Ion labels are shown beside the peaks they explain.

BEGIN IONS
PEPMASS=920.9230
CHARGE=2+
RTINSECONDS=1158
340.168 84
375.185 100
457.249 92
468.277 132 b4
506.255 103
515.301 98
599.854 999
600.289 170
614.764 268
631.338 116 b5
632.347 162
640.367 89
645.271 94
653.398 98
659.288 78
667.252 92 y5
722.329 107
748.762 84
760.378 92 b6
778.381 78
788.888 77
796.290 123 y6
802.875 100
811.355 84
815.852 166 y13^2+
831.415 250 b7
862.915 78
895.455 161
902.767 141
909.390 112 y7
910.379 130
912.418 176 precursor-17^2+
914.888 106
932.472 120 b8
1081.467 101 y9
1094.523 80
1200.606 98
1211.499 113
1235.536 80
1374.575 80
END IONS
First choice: (+26.02)-LAKEYEATLEEC(+57.02)C(+57.02)AK
Conf.: 80%
Precursor neutral mass: 1839.831 Da

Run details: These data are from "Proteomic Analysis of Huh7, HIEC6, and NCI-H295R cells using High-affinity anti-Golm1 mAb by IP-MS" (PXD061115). The biological source of the sample is Homo sapiens. Sample conditions: strain: HIEC-6; treatment: control IgG pull-down; extract: immunoprecipitation. Enzyme: trypsin. The instrument used was Bruker Daltonics timsTOF series.